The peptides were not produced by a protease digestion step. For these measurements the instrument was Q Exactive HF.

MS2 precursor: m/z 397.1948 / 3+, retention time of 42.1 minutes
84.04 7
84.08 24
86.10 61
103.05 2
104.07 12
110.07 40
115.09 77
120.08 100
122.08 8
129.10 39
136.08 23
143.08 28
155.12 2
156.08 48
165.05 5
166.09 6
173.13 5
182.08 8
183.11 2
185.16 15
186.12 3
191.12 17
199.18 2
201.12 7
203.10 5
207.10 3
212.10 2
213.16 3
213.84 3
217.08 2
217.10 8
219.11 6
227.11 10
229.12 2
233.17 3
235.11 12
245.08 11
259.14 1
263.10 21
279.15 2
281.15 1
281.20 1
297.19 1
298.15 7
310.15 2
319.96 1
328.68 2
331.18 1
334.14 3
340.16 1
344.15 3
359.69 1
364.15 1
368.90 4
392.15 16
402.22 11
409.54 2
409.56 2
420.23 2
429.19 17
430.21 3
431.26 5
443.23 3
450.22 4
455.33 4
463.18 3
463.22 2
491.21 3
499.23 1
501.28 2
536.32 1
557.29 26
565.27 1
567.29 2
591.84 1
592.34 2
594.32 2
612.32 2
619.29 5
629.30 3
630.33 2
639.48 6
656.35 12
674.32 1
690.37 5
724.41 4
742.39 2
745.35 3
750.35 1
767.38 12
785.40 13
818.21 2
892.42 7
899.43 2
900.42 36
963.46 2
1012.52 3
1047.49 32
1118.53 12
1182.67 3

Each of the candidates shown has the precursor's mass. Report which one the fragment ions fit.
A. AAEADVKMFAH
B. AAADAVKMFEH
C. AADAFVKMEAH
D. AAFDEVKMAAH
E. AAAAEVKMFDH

It's D: AAFDEVKMAAH. Matched fragment ions of the b and y series: 6 for A, 4 for B, 6 for C, 15 for D and 4 for E.

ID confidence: near certain, 99%
Fragment ions: 120.08 imm(F), 115.09 a2, 156.08 y1, 110.07 imm(H), 900.42 y8, 1047.49 y9, 143.08 b2, 557.29 y5, 84.08 imm(K-NH3), 263.10 int FD, 191.12 int AF-CO, 429.19 y4, 392.15 int FDE, 785.40 y7, 656.35 y6, 767.38 y7-H2O, 235.11 int FD-CO, 1118.53 y10, 245.08 int DE, 402.22 int KMAA, 227.11 y2, 84.04 imm(E-H2O), 201.12 int EV-CO, 298.15 y3, 892.42 b8, 219.11 int AF, 344.15 int DEV, 334.14 int AFD, 463.18 int AFDE, 491.21 int FDEV, 217.08 int DE-CO, 229.12 int EV, 279.15 y5^2+, 963.46 b9, 328.68 y6^2+, 331.18 int KMA